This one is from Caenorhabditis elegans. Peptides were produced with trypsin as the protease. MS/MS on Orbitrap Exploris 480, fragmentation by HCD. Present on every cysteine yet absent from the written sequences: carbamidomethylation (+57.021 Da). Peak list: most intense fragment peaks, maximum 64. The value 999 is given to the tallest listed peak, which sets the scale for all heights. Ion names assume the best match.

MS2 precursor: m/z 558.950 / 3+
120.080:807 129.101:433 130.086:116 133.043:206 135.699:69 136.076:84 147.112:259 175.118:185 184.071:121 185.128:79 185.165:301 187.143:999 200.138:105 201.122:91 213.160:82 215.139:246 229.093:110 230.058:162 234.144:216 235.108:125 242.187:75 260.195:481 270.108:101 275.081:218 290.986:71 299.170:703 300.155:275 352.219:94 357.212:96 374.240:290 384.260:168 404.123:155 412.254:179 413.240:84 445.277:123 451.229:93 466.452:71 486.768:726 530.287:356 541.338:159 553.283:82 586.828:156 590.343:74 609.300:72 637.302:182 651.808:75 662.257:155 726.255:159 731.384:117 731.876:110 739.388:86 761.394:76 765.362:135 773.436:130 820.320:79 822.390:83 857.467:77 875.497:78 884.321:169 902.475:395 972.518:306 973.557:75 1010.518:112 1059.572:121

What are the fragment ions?
147.112 (y1 +K); 234.144 (y2 +S); 590.343 (y5 +KVE); 352.219 (y6(2+) +L); 875.497 (y8 +GD); 972.518 (y9 +P); 486.768 (y9(2+)); 1059.572 (y10 +S); 530.287 (y10(2+)); 586.828 (y11(2+) +L); 275.081 (b2 +CN); 404.123 (b3 +E); 129.101 (y1-H2O); 130.086 (y1-NH3); 857.467 (y8-H2O); 133.043 (a1); 553.283 (parent-NH3(3+)); 270.108 (internal-PGD); 357.212 (internal-DLK)

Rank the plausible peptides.
CNEVLSPGDLKVESK
Probability: 99%

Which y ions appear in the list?
y1, y2, y5, y6, y8, y9, y10 and y11.